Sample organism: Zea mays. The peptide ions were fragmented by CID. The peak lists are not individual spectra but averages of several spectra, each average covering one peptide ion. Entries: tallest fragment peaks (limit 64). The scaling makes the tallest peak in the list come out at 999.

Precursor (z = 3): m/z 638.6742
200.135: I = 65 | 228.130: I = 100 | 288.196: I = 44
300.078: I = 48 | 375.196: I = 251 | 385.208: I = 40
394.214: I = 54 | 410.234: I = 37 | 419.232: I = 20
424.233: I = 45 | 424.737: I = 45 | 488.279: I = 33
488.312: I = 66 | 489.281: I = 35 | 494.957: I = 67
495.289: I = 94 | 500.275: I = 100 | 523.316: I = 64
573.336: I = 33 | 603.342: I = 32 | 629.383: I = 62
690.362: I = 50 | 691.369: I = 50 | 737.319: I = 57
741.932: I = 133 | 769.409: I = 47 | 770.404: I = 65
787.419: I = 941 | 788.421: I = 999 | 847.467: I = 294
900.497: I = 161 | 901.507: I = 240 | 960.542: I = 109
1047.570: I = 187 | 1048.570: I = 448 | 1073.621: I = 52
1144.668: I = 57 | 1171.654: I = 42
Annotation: 847.467 = y(7); 741.932 = y(13)^2; 960.542 = y(8); 500.275 = y(4); 629.383 = y(11)^2; 1144.668 = y(10); 1073.621 = y(9); 300.078 = b(3)-H2O; 424.737 = y(7)^2+i; 424.233 = y(7)^2; 288.196 = y(2); 385.208 = y(3)-H2O
Matches:
#1 DDSNPQIALLPLHPDLR, 99%
Modified residues: none
Formula: C84H136N24O27
Calculated mass: 1913.0007 Da
Order not shown by the fragments: D1-N4, P5-Q6, P11-H13, P14-D15, L16-R17